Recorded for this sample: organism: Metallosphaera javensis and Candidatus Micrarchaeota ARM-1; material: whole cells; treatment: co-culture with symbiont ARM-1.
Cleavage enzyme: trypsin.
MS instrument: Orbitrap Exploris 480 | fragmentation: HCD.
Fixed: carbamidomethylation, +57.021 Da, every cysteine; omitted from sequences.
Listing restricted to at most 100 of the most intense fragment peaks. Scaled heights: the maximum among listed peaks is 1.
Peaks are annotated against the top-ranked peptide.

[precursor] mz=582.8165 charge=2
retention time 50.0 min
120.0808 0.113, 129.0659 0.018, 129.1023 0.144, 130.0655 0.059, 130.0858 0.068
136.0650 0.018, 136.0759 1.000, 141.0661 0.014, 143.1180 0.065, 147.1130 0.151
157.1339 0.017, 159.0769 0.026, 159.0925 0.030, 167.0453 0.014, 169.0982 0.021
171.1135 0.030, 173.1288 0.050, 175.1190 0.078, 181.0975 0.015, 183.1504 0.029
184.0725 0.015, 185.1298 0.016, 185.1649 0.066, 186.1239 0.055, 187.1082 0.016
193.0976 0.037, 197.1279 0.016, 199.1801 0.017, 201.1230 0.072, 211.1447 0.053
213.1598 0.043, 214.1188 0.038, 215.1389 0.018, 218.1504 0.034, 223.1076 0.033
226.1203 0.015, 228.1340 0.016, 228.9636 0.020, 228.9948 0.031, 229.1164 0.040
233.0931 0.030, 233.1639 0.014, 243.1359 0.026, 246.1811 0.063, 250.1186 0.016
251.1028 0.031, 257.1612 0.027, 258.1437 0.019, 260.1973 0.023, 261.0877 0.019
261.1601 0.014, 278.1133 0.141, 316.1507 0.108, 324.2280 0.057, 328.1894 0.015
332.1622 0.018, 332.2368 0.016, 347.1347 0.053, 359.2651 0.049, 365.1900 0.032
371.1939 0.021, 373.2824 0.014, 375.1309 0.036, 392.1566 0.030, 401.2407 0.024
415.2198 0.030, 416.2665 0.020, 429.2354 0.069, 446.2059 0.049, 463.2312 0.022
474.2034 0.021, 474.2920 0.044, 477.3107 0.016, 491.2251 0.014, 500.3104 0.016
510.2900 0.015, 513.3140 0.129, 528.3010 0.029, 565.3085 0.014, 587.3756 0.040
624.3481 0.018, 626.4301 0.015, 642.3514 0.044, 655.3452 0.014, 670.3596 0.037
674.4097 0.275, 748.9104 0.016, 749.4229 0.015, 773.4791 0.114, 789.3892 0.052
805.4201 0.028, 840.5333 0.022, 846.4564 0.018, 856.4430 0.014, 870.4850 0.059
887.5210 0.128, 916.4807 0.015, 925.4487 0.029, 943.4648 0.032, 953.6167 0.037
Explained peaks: 147.1130 = y1; 246.1811 = y2; 359.2651 = y3; 474.2920 = y4; 587.3756 = y5; 674.4097 = y6; 773.4791 = y7; 887.5210 = y8; 278.1133 = b3; 392.1566 = b4; 491.2251 = b5; 129.1023 = y1-18; 130.0858 = y1-17; 375.1309 = b4-17; 474.2034 = b5-17; 250.1186 = a3; 463.2312 = a5; 169.0982 = int. VS-18; 173.1288 = int. SL-28; 185.1649 = int. LV-28; 186.1239 = int. NV-28; 187.1082 = int. VS; 201.1230 = int. SL; 213.1598 = int. LV; 214.1188 = int. NV; 229.1164 = int. LD; 316.1507 = int. SLD; 328.1894 = int. DLV; 415.2198 = int. VSLD; 429.2354 = int. SLDL; 136.0759 = imm(Y)
Sequence: GGYNVSLDLVK [99%]
Monoisotopic mass: 1163.6186 Da | Mass error: -0.2 ppm | Residues the ladder does not order: G1-Y3